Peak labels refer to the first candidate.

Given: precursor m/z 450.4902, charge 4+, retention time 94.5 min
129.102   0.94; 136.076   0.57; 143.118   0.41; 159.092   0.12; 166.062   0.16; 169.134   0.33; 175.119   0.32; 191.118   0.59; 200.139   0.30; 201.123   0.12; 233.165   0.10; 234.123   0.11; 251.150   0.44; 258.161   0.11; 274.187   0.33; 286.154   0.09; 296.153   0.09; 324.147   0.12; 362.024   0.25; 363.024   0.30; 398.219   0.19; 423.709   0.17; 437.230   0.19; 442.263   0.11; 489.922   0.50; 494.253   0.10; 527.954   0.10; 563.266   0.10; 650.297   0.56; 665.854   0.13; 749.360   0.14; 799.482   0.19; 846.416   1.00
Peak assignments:
175.12	y1
274.19	y2
563.27	y4
650.30	y5
749.36	y6
846.42	y7
423.71	y7++
665.85	y11++
489.92	y12+++
191.12	a2
200.14	internal AK
251.15	internal IH
258.16	internal WV-CO
286.15	internal WV
296.15	internal HW-CO
324.15	internal HW
398.22	internal FIH
437.23	internal IHW
494.25	internal HWVA
159.09	imm(W)
Suggested sequence: AFIHWVAKPVSC(cam)EVR
Assignment confidence: 99%
Alternative assignments: -
Modified residues: carbamidomethylation on C12; Chemical formula: C83H127N23O20S; Theoretical neutral mass: 1797.9348 Da; Precursor mass error: -1.7 ppm; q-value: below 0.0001; Organism: Caenorhabditis elegans; Precursor neutral mass: 1797.932 Da; Order not fixed by the main ion series: A1-I3, W5-K8, C12-E13

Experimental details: Species: Caenorhabditis elegans. Experimental condition: material: whole animals, neuronal proteins labelled by TurboID; genotype: pan-neuronal pkc-1(A160E) gain of function; pan-neuronal TurboID; time: young adult; extract: streptavidin-enriched proteins, total peptides. Digestion protease: trypsin. Acquisition: HCD on Q Exactive HF.